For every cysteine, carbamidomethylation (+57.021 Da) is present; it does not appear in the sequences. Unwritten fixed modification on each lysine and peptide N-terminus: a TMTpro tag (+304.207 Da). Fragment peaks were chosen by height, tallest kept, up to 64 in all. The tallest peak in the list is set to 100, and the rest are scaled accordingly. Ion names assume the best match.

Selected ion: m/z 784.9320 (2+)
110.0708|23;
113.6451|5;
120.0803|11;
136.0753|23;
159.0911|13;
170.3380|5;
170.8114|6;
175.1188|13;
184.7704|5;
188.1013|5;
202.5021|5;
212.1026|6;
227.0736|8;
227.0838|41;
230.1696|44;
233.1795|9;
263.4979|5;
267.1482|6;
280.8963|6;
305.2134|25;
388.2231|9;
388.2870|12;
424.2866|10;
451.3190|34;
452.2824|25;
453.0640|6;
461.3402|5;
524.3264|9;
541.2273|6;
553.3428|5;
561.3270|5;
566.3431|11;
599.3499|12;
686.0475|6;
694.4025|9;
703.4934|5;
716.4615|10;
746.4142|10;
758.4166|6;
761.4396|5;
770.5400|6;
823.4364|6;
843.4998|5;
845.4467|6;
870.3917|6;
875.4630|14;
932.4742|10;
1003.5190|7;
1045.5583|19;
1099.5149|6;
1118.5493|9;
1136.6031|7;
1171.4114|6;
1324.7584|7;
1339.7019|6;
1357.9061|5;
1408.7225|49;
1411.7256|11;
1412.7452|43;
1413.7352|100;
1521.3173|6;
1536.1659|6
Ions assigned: 451.32 = y(1) +K; 566.34 = y(2) +D; 694.40 = y(3) +Q; 823.44 = y(4) +E; 452.28 = b(1) +F; 599.35 = b(2) +F; 746.41 = b(3) +F; 875.46 = b(4) +E; 1003.52 = b(5) +Q; 1118.55 = b(6) +D; 424.29 = a(1); 120.08 = immonium F; 305.21 = tag ion
Plausible peptides: {"FFFEQDK": 0.99}
Modifications: only the fixed ones; Formula: C63[13C]14H111N11[15N]4O19; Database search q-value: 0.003

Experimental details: Proteolysis was carried out with trypsin. The experiment used Orbitrap Exploris 480 as its mass spectrometer. The software merged each recognised isotope cluster into one peak at charge 1.